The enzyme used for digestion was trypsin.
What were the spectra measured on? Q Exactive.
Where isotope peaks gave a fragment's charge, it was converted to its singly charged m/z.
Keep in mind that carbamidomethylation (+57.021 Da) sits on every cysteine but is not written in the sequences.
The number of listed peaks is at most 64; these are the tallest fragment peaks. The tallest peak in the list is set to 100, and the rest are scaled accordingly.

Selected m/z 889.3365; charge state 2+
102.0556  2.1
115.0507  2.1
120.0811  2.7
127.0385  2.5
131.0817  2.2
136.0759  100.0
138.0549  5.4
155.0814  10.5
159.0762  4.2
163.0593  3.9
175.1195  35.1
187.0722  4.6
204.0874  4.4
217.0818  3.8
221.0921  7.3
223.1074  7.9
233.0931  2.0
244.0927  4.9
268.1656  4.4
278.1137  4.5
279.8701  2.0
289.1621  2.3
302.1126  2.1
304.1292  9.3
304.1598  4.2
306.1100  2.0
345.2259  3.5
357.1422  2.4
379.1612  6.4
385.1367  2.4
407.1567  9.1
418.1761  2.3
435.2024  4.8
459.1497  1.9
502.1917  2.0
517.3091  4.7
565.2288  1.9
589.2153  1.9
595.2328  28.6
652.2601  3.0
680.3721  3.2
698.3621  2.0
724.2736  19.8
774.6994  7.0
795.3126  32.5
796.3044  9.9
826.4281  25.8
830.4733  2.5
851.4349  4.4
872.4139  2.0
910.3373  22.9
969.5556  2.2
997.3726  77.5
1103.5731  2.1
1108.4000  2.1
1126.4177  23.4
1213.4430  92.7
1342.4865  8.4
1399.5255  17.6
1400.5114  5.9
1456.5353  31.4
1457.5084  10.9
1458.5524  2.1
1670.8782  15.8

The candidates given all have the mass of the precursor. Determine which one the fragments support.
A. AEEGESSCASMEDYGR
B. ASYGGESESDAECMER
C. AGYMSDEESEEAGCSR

Answer: B
Matched b and y ions stand at 1 for A, 17 for B and 1 for C.

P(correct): 99%
Labelled peaks:
| m/z | ion |
|---|---|
| 136.08 | imm(Y) |
| 1213.44 | y10 |
| 997.37 | y8 |
| 175.12 | y1 |
| 795.31 | y6 |
| 1456.54 | y13 |
| 595.23 | y4 |
| 1126.42 | y9 |
| 910.34 | y7 |
| 724.27 | y5 |
| 1399.53 | y12 |
| 304.13 | b3-H2O |
| 407.16 | int YGGE |
| 1342.49 | y11 |
| 221.09 | int YG |
| 379.16 | b4 |
| 244.09 | int GGE |
| 435.20 | y3 |
| 187.07 | int GE |
| 278.11 | int YGG |
| 304.16 | y2 |
| 159.08 | b2 |
| 217.08 | int ES |
| 652.26 | b7 |
| 418.18 | b5-H2O |
| 131.08 | a2 |
| 102.06 | imm(E) |
| 115.05 | int GG |
| 1108.40 | y9-H2O |
| 565.23 | b6 |